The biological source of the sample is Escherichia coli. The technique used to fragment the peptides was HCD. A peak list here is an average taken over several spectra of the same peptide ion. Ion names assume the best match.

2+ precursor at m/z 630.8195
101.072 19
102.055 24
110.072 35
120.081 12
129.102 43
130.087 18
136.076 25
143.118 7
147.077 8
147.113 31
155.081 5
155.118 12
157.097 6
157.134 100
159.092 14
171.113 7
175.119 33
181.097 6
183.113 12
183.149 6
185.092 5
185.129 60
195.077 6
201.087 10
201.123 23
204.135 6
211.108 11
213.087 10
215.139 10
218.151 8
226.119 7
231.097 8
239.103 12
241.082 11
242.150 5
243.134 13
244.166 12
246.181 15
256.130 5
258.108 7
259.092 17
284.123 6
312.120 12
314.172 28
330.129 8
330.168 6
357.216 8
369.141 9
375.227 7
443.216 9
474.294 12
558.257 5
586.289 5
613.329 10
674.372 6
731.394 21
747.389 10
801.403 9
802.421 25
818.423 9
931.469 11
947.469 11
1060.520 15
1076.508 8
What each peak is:
147.113 y_1 +K
246.181 y_2 +V
375.227 y_3 +E
474.294 y_4 +V
747.389 y_7 +GAE(+15.99)
818.423 y_8 +A
947.469 y_9 +E
1076.508 y_10 +E
185.129 b_2 +AL
314.172 b_3 +E
443.216 b_4 +E
129.102 y_1-H2O
130.087 y_1-NH3
357.216 y_3-H2O
801.403 y_8-NH3
157.134 a_2
258.108 internal-EAG
312.120 internal-EEA-H2O
330.129 internal-EEA
102.055 imm(E)
Peptide call: ALEEAGAE(+15.99)VEVK - 99%
Elemental formula: C53H89N13O22; Cleavages seen: 8 of 11; Protein: Large ribosomal subunit protein bL12 (rplL, P0A7K2); Species: Escherichia coli; Residues the ladder does not order: A1-L2, G6-E8